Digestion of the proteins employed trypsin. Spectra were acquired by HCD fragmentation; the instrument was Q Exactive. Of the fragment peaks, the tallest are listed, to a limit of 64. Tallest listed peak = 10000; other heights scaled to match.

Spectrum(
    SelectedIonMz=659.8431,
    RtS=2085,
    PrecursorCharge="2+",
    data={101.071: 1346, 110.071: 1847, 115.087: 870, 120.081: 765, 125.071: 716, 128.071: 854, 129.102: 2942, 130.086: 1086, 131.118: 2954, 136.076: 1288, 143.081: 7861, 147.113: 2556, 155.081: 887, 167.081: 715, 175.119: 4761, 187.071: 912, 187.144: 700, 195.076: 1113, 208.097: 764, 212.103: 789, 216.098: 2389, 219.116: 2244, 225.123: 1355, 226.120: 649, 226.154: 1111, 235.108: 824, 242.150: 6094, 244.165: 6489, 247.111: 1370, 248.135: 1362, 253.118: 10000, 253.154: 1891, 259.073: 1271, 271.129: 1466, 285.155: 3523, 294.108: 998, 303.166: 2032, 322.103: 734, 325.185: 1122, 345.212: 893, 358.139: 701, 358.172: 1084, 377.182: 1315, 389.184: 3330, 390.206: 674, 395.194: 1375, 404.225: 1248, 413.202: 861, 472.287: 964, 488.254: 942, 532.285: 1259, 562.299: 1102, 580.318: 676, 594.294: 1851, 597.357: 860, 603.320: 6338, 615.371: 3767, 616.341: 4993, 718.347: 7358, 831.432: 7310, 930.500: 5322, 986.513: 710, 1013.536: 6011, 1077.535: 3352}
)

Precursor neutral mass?
1317.672 Da [(m/z − 1.00728) × 2].

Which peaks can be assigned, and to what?
y1+ +R (175.119), y3+ +TQ (404.225), y4+ +Q (532.285), y5+ +A (603.320), y6+ +D (718.347), y7+ +I (831.432), y8+ +V (930.500), y9+ +M[Oxidation] (1077.535), b2+ +IQ (242.150), b3+ +M[Oxidation] (389.184), b4+ +V (488.254), y9-CH4SO+ (1013.536), y10-H2O++ (594.294), b2-NH3+ (225.123), b3-CH4SO+ (325.185), int(QTQ) (358.172), imm. Q (101.071)

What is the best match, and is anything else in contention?
IQM[Oxidation]VIDAQTQR
Probability correct: 0.99